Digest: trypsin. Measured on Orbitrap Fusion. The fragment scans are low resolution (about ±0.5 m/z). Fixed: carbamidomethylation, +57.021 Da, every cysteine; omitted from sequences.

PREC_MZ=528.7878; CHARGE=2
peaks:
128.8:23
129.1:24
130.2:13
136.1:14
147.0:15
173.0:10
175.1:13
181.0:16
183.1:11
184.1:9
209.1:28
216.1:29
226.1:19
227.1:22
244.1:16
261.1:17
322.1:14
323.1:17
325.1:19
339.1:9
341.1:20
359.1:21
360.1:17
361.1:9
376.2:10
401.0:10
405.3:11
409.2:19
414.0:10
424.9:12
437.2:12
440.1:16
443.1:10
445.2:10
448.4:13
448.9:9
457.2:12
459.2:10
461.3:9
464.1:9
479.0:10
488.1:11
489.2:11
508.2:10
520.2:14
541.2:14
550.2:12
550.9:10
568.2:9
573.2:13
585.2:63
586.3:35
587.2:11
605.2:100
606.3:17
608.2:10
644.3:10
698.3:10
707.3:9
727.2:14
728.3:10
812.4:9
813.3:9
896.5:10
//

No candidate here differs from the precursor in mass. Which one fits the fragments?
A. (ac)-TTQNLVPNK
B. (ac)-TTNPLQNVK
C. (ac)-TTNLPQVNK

C - (ac)-TTNLPQVNK. Looking at matched b and y ions, we get 4 for A, 7 for B and 9 for C.

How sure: firm, 99%
Ions assigned: y1 = 147.0; b2-18 = 227.1; y2-17 = 244.1; y2 = 261.1; b3-18 = 341.1; b3 = 359.1; y8^2 = 457.2; y4 = 488.1; y5-17 = 568.2; y5 = 585.2; y6 = 698.3; y7 = 812.4